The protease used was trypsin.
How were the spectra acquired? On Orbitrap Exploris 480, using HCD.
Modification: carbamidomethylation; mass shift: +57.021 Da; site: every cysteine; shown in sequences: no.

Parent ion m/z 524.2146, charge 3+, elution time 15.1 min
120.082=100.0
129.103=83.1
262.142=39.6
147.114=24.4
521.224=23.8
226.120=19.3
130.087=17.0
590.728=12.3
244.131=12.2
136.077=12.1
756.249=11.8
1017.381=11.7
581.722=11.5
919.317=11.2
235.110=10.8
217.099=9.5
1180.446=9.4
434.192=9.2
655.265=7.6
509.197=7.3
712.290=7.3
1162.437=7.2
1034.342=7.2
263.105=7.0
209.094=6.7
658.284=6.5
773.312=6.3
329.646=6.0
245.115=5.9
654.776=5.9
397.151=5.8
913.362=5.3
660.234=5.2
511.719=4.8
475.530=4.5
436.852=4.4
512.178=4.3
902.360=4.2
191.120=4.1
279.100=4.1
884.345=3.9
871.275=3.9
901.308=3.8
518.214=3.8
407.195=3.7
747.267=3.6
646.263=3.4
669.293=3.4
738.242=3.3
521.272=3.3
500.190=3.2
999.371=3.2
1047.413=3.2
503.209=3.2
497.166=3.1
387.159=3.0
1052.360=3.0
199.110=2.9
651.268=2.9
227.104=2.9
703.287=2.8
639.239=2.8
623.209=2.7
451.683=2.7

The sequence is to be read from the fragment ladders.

From precursor m/z 524.2146 and charge 3+, the neutral mass comes to 1569.622 Da.

y ions read from the C-terminal end; the starting point is water plus a proton (19.018):
y1 147.114: +128.096 = K
y2 262.142: +115.028 = D
y4 434.192: +172.050 = a gap that could be D + G
y5 521.224: +87.032 = S
y6 658.284: +137.060 = H
y7 773.312: +115.028 = D
y8 902.360: +129.048 = E
y9 1017.381: +115.021 = D
y10 1180.446: +163.065 = Y
Between the last y ion and the whole peptide (MH+): 390.18 = an open gap

b series, N-terminal residue first, counted from a proton (1.007):
b2 263.105: +262.098 = a gap that could be D + F, or M + M
b? 669.293: +406.188 = an open gap
b? 913.362: +244.069 = a gap that could be D + E, or M(+15.99) + P

Given the precursor mass, the b ion at 263.105 and the y ion at 1180.446 break bonds that are 128.09 apart: K

Reading, N- to C-terminus: (262.098 Da)KYDEDHS(172.050 Da)DK (unresolved stretches are given as masses).

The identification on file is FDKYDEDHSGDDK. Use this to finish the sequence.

- FD: calculated 262.095, observed 262.098
- GD: calculated 172.048, observed 172.050
Its calculated mass is 1569.622 Da, and the precursor gives 1569.622.

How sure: near certain
Peaks accounted for:
y1 147.114
y2 262.142
y4 434.192
y5 521.224
y6 658.284
y6^2 329.646
y7 773.312
y7^2 387.159
y8 902.360
y8^2 451.683
y9 1017.381
y9^2 509.197
y10 1180.446
y10^2 590.728
y11^2 654.776
y11^3 436.852
y12^2 712.290
b2 263.105
b5 669.293
b7 913.362
y1-18 129.103
y1-17 130.087
y2-18 244.131
y2-17 245.115
y5-18 503.209
y8-18 884.345
y9-18 999.371
y9-18^2 500.190
y10-18 1162.437
y10-18^2 581.722
y11-17^2 646.263
y12-18^2 703.287
a2 235.110
precursor-18^3 518.214
int. YD 279.100
int. DHSG 397.151
int. DKY 407.195
int. DEDH 497.166
Imm-F 120.082
Imm-Y 136.077